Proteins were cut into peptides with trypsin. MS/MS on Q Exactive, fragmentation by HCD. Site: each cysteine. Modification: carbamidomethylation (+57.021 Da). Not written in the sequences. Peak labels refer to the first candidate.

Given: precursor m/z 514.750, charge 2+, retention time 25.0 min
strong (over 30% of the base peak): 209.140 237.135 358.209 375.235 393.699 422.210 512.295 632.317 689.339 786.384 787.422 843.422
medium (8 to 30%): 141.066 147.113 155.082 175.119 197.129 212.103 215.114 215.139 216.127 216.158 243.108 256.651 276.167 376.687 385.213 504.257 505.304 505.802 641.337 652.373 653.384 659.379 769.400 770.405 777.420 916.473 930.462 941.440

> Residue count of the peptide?
13 residues in total.

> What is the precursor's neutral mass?
1027.485 Da, calculated as (m/z − 1.00728) × 2.

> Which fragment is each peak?
y1 = 147.113, y5 = 504.257, y7 = 632.317, y8 = 689.339, y9 = 786.384, y9++ = 393.699, y10++ = 422.210, b4 = 243.108, a4 = 215.114, int(GPG) = 212.103

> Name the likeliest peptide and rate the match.
1. GGAGPGGAGGGWK (99%)
Another precursor seems to contribute: HVESFGDQEHVTR, 3+, precursor 514.24. Ions: y1 = 175.119, b2 = 237.135, y2 = 276.167, y3 = 375.235, y4 = 512.295, y5 = 641.337, y6 = 769.400, y8 = 941.440